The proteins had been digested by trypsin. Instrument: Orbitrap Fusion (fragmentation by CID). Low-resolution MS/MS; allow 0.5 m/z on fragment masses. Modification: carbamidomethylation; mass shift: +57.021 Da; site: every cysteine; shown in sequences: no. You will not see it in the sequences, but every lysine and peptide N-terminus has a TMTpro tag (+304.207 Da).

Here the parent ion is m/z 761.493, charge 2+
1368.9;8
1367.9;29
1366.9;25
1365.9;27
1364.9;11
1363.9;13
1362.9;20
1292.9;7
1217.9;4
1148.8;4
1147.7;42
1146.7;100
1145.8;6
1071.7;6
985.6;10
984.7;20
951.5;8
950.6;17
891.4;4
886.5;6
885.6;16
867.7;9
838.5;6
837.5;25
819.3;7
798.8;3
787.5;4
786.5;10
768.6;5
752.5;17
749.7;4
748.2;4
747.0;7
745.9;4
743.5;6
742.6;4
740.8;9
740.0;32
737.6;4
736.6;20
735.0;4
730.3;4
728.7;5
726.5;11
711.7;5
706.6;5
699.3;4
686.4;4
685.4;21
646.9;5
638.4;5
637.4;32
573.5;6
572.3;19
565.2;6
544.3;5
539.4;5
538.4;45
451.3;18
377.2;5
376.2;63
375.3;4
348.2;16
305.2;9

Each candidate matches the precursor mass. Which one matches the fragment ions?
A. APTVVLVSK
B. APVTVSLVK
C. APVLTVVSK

APVLTVVSK, option C.

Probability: 99%
Assigned peaks: [(1146.7, "y8"), (376.2, "b1"), (538.4, "y2"), (1147.7, "y8+i"), (637.4, "y3"), (837.5, "y5"), (685.4, "b4"), (984.7, "b7"), (736.6, "y4"), (572.3, "b3"), (451.3, "y1"), (752.5, "precursor-H2O²⁺"), (950.6, "y6"), (885.6, "b6"), (348.2, "a1"), (786.5, "b5"), (985.6, "b7+i"), (867.7, "b6-H2O"), (951.5, "y6+i"), (838.5, "y5+i"), (573.5, "b3+i"), (1071.7, "b8"), (886.5, "b6+i"), (638.4, "y3+i"), (768.6, "b5-H2O"), (539.4, "y2+i"), (544.3, "a3"), (377.2, "b1+i"), (686.4, "b4+i"), (787.5, "b5+i"), (737.6, "y4+i")]